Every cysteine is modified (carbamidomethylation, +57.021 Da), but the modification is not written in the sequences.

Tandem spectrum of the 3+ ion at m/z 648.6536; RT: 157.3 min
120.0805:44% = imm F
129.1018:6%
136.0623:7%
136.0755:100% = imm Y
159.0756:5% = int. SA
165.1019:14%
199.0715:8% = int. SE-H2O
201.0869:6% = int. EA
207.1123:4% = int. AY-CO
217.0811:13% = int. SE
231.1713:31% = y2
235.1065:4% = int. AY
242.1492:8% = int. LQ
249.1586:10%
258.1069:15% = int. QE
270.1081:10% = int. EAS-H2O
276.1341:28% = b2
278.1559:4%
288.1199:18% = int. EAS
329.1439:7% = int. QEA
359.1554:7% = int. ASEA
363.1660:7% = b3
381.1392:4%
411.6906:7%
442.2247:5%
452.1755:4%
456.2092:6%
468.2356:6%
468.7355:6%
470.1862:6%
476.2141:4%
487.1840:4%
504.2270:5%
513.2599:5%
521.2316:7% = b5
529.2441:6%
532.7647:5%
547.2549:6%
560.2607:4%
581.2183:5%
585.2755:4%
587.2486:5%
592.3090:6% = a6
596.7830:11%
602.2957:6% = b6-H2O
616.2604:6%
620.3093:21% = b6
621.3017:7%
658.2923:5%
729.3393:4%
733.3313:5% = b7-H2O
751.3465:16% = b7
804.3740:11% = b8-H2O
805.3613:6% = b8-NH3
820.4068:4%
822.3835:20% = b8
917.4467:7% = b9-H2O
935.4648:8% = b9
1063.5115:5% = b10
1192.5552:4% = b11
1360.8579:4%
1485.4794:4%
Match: FQSSAVMALQEASEAYLV, probability 99%
Modifications: none | Molecular formula: C86H134N20O29S | Theoretical neutral mass: 1942.9346 Da | Precursor mass error: +2.2 ppm | Cleavages seen: 10 of 17 | Protein's organism: Homo sapiens | Observed mass: 1942.939 Da | Residues whose order the peaks leave open: F1-Q2, S4-A5, A12-Y16, L17-V18

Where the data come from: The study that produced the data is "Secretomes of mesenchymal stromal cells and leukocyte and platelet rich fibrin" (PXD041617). Source organism: Homo sapiens. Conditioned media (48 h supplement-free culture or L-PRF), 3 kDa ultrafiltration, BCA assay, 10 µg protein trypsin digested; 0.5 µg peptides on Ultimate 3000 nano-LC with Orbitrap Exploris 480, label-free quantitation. Recorded for this sample: material: L-PRF conditioned medium; extract: conditioned medium, 3 kDa ultrafiltration. Digestion enzyme: trypsin. Which fragmentation method? HCD.